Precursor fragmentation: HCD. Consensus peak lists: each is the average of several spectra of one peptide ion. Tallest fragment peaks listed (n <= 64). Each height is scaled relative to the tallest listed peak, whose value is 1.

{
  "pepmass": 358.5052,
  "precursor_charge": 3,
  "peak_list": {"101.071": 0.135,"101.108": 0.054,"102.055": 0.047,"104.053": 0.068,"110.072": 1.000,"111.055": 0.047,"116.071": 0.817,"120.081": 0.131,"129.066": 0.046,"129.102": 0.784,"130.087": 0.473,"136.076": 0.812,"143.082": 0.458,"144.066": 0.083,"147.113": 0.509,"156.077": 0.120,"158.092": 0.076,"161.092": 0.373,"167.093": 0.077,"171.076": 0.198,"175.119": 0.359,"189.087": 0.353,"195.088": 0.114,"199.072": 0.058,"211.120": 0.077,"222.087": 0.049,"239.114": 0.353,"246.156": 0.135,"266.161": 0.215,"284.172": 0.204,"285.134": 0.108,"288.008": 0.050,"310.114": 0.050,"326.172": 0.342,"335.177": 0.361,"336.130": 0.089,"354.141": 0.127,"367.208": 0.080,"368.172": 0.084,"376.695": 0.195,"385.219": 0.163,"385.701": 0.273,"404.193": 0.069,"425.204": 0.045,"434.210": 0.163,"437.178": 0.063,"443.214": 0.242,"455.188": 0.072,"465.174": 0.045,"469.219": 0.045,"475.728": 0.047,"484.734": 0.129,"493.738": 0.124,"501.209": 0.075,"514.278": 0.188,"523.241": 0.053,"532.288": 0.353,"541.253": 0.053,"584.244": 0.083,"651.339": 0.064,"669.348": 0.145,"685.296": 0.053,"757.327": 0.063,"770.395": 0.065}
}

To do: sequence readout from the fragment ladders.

The neutral mass is 1072.494 Da for the 3+ precursor at m/z 358.5052.

y series, C-terminal residue first, counted from water plus a proton (19.018):
y1 147.113: +128.095 = K
y2 284.172: +137.059 = H
y3 385.219: +101.047 = T
y4 532.288: +147.069 = F
y5 669.348: +137.060 = H
y6 770.395: +101.047 = T
From the final y ion to the whole peptide (MH+): 303.11 = an unresolved gap

Together the steps give (303.11 Da)THFTHK, with each open stretch written as its mass.

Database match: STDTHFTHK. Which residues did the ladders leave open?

303.11 = STD (calculated 303.107)
Peptide mass: 1072.494 Da (calculated).

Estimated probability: 99%
What each peak is: {"imm. K": 101.108, "imm. H": 110.072, "imm. F": 120.081, "y1-H2O": 129.102, "y1-NH3": 130.087, "y1": 147.113, "a2": 161.092, "b2-H2O": 171.076, "b2": 189.087, "int(TH-CO)": 211.120, "int(TH)": 239.114, "y2-H2O": 266.161, "y2": 284.172, "int(HF)": 285.134, "y5-H2O++": 326.172, "y5++": 335.177, "int(DTH-H2O)": 336.130, "int(DTH)": 354.141, "y3-H2O": 367.208, "y6-H2O++": 376.695, "y3": 385.219, "y6++": 385.701, "y7-H2O++": 434.210, "y7++": 443.214, "int(TDTH)": 455.188, "y8-H2O++": 484.734, "y8++": 493.738, "int(DTHF)": 501.209, "y4-H2O": 514.278, "int(HFTH)": 523.241, "y4": 532.288, "y5-H2O": 651.339, "y5": 669.348, "y6": 770.395}